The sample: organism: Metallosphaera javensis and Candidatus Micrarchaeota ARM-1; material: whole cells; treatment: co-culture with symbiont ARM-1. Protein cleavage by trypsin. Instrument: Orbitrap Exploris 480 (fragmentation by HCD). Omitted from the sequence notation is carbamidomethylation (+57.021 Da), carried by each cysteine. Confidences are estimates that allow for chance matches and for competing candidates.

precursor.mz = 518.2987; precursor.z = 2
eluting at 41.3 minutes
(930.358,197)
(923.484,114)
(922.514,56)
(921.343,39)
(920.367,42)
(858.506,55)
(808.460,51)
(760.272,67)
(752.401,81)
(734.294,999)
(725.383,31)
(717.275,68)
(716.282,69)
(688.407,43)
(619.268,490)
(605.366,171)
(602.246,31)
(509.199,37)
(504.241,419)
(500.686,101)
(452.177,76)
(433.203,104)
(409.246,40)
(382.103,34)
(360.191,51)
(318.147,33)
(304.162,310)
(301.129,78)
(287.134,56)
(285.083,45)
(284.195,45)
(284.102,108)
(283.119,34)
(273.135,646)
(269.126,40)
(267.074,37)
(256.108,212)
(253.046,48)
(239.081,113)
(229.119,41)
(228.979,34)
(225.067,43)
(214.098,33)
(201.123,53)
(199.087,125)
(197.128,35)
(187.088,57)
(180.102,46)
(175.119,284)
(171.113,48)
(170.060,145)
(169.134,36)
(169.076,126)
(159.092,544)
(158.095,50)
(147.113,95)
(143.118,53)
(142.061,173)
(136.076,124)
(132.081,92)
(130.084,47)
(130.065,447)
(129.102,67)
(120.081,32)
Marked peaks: 605.366 -> y5 | 136.076 -> immonium Y | 147.113 -> y1 | 752.401 -> y6 | 129.102 -> y1-H2O | 922.514 -> y8 | 858.506 -> y8-CH4SO | 143.118 -> a2 | 171.113 -> b2 | 130.084 -> y1-NH3 | 284.195 -> b3 | 688.407 -> y6-CH4SO | 409.246 -> y3
Proposed peptide: LGIM(ox)PVYVK
How sure: 0.90
Not ruled out: none in contention
Elemental formula: C49H82N10O12S
Precursor mass error: -0.6 ppm
Bonds covered: 6 of 8
Precursor neutral mass: 1034.583 Da